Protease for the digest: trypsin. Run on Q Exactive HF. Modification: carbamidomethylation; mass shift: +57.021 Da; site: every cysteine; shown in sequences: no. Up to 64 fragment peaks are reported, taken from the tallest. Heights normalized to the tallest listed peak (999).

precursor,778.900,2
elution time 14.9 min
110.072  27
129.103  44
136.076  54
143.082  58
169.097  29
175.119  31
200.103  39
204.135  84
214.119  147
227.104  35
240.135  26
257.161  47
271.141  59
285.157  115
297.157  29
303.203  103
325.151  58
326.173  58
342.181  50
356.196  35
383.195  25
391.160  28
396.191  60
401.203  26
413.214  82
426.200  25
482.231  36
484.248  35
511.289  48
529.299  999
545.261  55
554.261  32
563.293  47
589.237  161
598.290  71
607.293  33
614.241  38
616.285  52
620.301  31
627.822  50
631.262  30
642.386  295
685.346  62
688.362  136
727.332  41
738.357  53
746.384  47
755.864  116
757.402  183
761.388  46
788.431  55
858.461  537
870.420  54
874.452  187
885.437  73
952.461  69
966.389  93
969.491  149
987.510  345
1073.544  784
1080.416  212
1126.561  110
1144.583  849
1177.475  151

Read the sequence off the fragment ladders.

The precursor ion (m/z 778.900, charge 2+) has a neutral mass of 1555.785 Da.

The y-ion series, read from the C-terminus, with a start of 19.018 (water plus a proton):
y2 204.135: +185.117 = a gap that could be G + K
y3 303.203: +99.068 = V
y5 529.299: +226.096 = a gap that could be E + P
y6 642.386: +113.087 = L/I
y7 757.402: +115.016 = D
y8 858.461: +101.059 = T
y10 1073.544: +215.083 = a gap that could be N + T, or Q + S
y11 1144.583: +71.039 = A
From: last y ion; to: whole peptide (MH+); difference: 412.21 = residues left unassigned

Here is the b series, read from the N-terminus and starting from a proton (1.007):
b2 143.082: +142.075 = tentatively A + A
b3 214.119: +71.037 = A
b4 285.157: +71.038 = A
b5 413.214: +128.057 = Q
b6 484.248: +71.034 = A

Reading, N- to C-terminus: [gap 142.075]AAQA[gap 215.083]TDL[gap 226.096]V[gap 185.117] (unresolved stretches are given as masses). Mass does not tell L from I, so L stands for either.

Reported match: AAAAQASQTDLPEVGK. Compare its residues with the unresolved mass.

The gap of 142.075 is AA, calculated 142.074.
The gap of 215.083 is SQ, calculated 215.091.
The gap of 226.096 is PE, calculated 226.095.
The gap of 185.117 is GK, calculated 185.116.
Its calculated mass is 1555.784 Da, and the precursor gives 1555.785.

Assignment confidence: secure, 99%
What each peak is:
y2: 204.135
y3: 303.203
y5: 529.299
y6: 642.386
y7: 757.402
y8: 858.461
y10: 1073.544
y11: 1144.583
b2: 143.082
b3: 214.119
b4: 285.157
b5: 413.214
b6: 484.248
y1-H2O: 129.103
y5-H2O: 511.289
y9-NH3: 969.491
y11-H2O: 1126.561
y12-H2O²⁺: 627.822
b5-NH3: 396.191
b7-NH3: 554.261
a4: 257.161
internal-AQ: 200.103
internal-PE: 227.104
internal-AAQ: 271.141
internal-DLP: 326.173
internal-AAAQ: 342.181
internal-PEVG: 383.195